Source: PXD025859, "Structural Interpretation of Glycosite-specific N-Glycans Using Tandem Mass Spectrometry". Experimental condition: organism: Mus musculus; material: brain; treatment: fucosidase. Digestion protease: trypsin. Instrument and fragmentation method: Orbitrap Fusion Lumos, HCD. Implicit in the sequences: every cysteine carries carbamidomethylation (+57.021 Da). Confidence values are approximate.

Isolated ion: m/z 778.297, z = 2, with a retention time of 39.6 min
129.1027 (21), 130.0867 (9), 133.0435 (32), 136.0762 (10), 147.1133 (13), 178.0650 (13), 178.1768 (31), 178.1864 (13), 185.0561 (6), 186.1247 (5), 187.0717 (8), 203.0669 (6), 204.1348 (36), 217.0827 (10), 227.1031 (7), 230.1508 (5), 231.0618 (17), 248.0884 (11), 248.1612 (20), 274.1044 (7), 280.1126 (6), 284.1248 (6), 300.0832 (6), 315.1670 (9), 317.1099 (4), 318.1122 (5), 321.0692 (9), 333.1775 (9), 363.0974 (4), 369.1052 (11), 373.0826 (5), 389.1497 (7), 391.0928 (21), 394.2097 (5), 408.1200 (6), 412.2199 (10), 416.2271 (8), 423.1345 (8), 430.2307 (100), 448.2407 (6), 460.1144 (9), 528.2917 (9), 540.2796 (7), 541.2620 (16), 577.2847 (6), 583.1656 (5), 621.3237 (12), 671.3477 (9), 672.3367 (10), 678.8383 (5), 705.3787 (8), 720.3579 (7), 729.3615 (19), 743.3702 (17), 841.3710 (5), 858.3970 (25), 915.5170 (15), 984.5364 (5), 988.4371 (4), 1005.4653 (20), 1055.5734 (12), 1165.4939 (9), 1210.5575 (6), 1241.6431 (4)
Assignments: y(1)-H2O+ (129.1027) | y(1)-NH3+ (130.0867) | immonium C(cam) (133.0435) | y(1)+ (147.1133) | y(2)-H2O+ (186.1247) | int. DA (187.0717) | a(2)+ (203.0669) | y(2)+ (204.1348) | int. PE (227.1031) | b(2)+ (231.0618) | int. PEG (284.1248) | y(3)-H2O+ (315.1670) | int. CC (321.0692) | y(3)+ (333.1775) | a(3)+ (363.0974) | b(3)-H2O+ (373.0826) | b(3)+ (391.0928) | y(4)-H2O+ (412.2199) | int. CFD (423.1345) | y(4)+ (430.2307) | y(5)-H2O+ (540.2796) | y(5)-NH3+ (541.2620) | int. DCCF (583.1656) | y(6)+ (672.3367) | y(7)+ (743.3702) | y(8)-NH3+ (841.3710) | y(8)+ (858.3970) | y(9)-NH3+ (988.4371) | y(9)+ (1005.4653) | y(10)+ (1165.4939)
First choice: DDCCFDANQPEGK [0.99]
Calculated mass: 1554.5715 Da
Intensity explained: 59%
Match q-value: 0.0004
Protein match: Disintegrin and metalloproteinase domain-containing protein 10 (Adam10, O35598)
Position in protein: 482-494
Taxon: Mus musculus